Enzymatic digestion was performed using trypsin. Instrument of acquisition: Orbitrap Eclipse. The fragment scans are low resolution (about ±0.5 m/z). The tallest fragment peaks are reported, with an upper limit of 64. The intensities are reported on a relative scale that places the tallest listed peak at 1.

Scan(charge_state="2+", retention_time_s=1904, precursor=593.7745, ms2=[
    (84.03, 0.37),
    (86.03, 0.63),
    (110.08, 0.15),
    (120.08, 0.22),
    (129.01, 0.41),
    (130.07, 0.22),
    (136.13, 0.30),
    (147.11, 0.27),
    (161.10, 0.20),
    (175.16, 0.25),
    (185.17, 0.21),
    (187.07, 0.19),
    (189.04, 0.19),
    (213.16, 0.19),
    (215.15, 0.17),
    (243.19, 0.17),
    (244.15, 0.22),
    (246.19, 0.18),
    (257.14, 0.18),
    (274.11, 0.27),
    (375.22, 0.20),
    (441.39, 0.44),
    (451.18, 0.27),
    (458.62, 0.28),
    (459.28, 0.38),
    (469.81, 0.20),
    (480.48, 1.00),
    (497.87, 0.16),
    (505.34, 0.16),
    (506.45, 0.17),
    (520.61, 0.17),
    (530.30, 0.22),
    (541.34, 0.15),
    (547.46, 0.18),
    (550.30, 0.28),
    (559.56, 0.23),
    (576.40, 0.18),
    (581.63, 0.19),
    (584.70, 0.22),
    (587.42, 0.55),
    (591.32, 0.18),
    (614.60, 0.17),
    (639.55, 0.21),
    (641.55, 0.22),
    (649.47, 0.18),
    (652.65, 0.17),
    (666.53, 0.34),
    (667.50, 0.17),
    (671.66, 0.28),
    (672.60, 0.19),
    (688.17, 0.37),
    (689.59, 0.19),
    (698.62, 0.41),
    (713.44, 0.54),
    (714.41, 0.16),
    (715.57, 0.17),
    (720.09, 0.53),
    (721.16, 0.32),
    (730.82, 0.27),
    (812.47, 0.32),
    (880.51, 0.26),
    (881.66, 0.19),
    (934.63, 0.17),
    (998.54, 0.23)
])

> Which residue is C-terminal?
R = arginine.

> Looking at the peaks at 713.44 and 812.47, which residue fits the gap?
The match is valine (V): gap 99.03, residue mass 99.07.

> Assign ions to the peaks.
mz,ion
86.03,L/I immonium
713.44,y5
812.47,y6
136.13,Y immonium
550.30,y4
175.16,y1
998.54,y8
584.70,precursor-H2O++
375.22,b4
161.10,a2
189.04,b2
246.19,b3
714.41,y5 13C

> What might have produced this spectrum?
#1 TSGEVYDM[+15.9949]LR (99%)

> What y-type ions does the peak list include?
y1, y4, y5, y6 and y8.

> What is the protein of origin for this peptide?
Uncharacterized protein (TGME49_307020, A0A125YMY2), residues 160 to 169.

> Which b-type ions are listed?
b2, b3 and b4.